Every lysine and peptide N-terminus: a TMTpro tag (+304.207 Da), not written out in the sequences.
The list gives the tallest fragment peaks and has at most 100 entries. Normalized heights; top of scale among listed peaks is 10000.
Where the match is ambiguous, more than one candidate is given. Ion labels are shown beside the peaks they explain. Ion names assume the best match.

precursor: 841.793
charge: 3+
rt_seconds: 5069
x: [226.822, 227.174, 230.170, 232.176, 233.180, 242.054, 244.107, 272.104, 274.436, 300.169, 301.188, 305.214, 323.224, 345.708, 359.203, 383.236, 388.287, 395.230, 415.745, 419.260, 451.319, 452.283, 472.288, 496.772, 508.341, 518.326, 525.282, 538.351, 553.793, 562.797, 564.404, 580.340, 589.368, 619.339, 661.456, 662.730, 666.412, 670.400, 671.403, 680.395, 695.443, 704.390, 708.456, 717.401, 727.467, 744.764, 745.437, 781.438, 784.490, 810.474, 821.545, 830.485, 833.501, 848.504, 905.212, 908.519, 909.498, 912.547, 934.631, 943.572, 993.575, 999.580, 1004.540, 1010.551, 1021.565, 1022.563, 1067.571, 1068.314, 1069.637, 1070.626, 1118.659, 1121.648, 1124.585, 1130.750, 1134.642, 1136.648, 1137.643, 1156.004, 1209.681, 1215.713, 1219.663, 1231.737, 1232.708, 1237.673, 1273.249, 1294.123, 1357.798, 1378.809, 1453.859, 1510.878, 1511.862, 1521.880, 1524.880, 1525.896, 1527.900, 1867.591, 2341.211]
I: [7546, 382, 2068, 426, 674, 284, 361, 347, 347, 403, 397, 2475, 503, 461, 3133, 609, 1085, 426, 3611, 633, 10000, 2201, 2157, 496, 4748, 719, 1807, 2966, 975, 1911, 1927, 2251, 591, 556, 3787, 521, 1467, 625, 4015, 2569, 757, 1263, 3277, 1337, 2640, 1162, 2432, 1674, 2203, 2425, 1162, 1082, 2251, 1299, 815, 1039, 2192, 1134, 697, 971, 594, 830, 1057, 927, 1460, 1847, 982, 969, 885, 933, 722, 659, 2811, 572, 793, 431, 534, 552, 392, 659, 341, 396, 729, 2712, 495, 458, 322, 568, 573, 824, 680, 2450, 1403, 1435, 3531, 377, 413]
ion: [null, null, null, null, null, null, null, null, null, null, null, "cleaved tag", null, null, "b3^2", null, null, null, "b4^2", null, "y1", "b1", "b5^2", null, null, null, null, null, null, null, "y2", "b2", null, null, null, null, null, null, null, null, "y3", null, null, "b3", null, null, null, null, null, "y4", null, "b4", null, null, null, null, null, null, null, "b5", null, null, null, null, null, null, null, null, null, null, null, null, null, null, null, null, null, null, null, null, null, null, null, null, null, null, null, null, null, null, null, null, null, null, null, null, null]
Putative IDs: {"FQHLIWLEGGNNDMIK": "confident, 99%"}
Backbone bonds with an ion: 9 of 15
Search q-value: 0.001
Protein: Uncharacterized protein (Bd0086, Q6MRJ3)
Taxon: Bdellovibrio bacteriovorus
Order taken from the database: W6-N12

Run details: This sample is of Bdellovibrio bacteriovorus HD100 origin. Experimental condition: strain: HD100 and K-12 MG1655; material: cell pellet; genotype: wild type; medium: Ca/HEPES buffer. Digestion of the proteins employed trypsin. The measurements were made on Orbitrap Fusion Lumos.